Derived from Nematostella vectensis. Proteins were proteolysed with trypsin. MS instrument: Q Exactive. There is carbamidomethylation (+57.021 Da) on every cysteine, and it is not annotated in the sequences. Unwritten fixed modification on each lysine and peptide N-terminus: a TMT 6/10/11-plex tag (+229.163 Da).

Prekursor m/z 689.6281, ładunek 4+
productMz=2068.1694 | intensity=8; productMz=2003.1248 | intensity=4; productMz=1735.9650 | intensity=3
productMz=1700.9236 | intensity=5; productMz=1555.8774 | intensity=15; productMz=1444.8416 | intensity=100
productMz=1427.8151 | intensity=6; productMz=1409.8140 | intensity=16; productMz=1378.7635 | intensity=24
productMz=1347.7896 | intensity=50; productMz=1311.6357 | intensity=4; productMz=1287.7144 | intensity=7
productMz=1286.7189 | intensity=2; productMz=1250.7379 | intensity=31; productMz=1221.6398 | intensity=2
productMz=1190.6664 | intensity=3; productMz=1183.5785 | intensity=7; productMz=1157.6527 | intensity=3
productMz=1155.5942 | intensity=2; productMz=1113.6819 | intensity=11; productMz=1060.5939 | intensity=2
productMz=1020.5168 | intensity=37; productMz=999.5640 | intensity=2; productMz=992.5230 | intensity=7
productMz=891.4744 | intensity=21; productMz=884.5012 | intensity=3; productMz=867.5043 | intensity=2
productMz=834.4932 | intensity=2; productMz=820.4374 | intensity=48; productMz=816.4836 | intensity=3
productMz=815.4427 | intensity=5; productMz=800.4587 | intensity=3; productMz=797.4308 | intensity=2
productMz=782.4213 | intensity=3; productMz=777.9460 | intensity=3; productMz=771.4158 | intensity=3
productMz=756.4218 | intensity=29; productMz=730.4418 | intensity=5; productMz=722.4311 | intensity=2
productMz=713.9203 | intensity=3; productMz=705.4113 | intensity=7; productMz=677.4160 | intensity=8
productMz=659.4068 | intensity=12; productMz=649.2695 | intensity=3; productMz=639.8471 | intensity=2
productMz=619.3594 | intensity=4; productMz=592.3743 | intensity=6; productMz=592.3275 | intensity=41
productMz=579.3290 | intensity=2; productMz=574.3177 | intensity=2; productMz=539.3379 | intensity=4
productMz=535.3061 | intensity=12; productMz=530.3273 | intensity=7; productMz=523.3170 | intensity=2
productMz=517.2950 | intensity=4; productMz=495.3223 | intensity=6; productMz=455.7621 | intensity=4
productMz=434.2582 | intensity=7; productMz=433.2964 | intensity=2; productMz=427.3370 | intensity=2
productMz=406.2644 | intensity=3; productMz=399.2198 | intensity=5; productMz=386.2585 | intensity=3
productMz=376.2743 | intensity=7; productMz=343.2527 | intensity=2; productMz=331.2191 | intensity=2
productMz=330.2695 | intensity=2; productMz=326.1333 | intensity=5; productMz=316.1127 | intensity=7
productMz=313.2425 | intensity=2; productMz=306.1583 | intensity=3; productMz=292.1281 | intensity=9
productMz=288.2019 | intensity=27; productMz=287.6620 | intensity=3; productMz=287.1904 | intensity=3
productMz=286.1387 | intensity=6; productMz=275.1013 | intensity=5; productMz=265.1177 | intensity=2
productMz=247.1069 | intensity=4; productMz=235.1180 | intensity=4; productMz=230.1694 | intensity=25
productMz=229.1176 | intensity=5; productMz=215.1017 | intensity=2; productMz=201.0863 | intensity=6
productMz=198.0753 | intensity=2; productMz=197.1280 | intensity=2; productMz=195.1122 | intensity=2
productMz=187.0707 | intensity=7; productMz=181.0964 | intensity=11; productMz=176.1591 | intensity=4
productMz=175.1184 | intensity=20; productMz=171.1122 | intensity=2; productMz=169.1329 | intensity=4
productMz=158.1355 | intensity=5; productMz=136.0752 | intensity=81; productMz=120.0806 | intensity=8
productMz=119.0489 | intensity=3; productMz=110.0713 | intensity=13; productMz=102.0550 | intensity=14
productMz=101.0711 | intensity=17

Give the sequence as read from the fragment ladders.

The precursor at m/z 689.6281, charge 4+, has a neutral mass of 2754.483 Da.

y-ion series, C-terminus onward, starting at 19.018 (water plus a proton):
y1 175.1184: +156.1006 = R
y2 288.2019: +113.0835 = L/I
y4 530.3273: +242.1254 = a gap that may be E + L/I (this step gives no order)
y6 756.4218: +226.0945 = a gap that may be E + P (this step gives no order)
y7 1113.6819: +357.2601 = K(+229.16)
y8 1250.7379: +137.0560 = H
y9 1347.7896: +97.0517 = P
y10 1444.8416: +97.0520 = P
y12 1735.9650: +291.1234 = a gap that may be Q + Y (this step gives no order)
Between the last y ion and the whole peptide (MH+): 1019.53 = a gap that this step does not resolve

b series, N-terminal end first, starting from the mass of a proton (1.007):
b1 287.1904: +286.1831 = G with the terminal +229.16
b2 434.2582: +147.0678 = F
b3 535.3061: +101.0479 = T
b4 592.3275: +57.0214 = G
b5 705.4113: +113.0838 = L/I
b6 820.4374: +115.0261 = D
b7 891.4744: +71.0370 = A
b8 1020.5168: +129.0424 = E
b9 1183.5785: +163.0617 = Y
b10 1311.6357: +128.0572 = Q

Result: GFTGLDAEYQPPHK(226.0945 Da)(242.1254 Da)LR, incomplete where a mass is shown. Read L as L or I.

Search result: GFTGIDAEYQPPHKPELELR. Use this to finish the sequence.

Gap 226.0945 -> PE (226.095)
Gap 242.1254 -> LE (242.127)
The peptide's calculated mass is 2754.475 Da.

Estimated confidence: 99%
Assigned peaks:
Imm-Q	101.07
Imm-E	102.06
Imm-H	110.07
Imm-F	120.08
Imm-Y	136.08
int. GI	171.11
y1	175.12
int. DA	187.07
int. PP	195.11
int. AE	201.09
int. ID	229.12
cleaved tag	230.17
int. PH	235.12
int. GID	286.14
b1	287.19
y2	288.20
int. YQ	292.13
int. DAE	316.11
a2	406.26
b2	434.26
int. HK	495.32
b3-H2O	517.30
y4	530.33
b3	535.31
b4-H2O	574.32
y12(3+)	579.33
b4	592.33
int. PHK	592.37
a5	677.42
b5	705.41
y10-H2O(2+)	713.92
y6	756.42
y11-H2O(2+)	777.95
b6	820.44
b7	891.47
a8	992.52
b8	1020.52
y7	1113.68
b9	1183.58
y8	1250.74
b10	1311.64
y9	1347.79
y10-NH3	1427.82
y10	1444.84
y11-NH3	1555.88
y12	1735.97